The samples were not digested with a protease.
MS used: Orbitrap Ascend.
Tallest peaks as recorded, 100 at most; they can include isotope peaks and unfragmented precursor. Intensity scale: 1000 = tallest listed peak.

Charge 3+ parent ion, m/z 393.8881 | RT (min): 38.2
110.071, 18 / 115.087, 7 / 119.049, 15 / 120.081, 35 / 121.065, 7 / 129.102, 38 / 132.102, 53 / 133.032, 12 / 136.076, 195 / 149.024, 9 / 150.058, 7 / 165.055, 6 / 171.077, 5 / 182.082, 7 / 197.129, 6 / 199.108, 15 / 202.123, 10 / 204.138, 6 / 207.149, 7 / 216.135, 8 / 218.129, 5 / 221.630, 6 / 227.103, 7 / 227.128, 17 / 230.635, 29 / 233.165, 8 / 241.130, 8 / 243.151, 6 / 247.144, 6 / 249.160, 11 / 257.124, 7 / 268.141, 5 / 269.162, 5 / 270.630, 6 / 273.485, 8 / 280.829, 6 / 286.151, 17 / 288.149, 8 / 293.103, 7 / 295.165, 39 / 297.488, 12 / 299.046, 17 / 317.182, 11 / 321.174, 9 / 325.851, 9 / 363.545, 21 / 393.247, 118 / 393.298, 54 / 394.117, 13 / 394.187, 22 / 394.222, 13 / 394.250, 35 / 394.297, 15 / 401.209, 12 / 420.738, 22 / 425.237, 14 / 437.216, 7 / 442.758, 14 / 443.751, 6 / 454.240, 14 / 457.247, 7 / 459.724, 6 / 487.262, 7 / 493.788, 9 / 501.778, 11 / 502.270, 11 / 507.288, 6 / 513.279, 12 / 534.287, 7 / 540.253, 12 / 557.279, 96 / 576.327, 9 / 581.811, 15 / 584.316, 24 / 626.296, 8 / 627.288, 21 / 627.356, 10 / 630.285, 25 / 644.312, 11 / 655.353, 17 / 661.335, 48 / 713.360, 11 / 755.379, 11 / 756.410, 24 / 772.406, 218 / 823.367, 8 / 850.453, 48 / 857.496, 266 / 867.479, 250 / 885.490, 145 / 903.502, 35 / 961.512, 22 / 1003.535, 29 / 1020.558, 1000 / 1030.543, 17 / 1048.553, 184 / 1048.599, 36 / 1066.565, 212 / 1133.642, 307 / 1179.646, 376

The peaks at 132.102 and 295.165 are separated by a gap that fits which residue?
The two peaks differ by 163.063; this matches tyrosine (Y), residue mass 163.063.

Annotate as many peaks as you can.
y1 = 132.10, y2 = 295.17, b2 = 286.15, b3++ = 221.63, b4 = 557.28, b5 = 644.31, b6 = 772.41, b7 = 885.49, b8 = 1048.55, b2-H2O = 268.14, b4-NH3 = 540.25, b4-NH3++ = 270.63, b5-H2O = 626.30, b5-NH3 = 627.29, b6-NH3 = 755.38, b7-H2O = 867.48, b8-H2O = 1030.54, a7 = 857.50, a8 = 1020.56, precursor = 1179.65, int. RDSK = 487.26, imm. Y = 136.08

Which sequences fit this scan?
RERDSKLYL
Estimated probability: 0.99

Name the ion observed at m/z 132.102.
m/z 132.102 is due to y1, that is, the last residue (L), charge 1+.

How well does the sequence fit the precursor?
The calculated m/z is 393.8875, so the error is +1.4 ppm.

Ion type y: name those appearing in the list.
y1 and y2.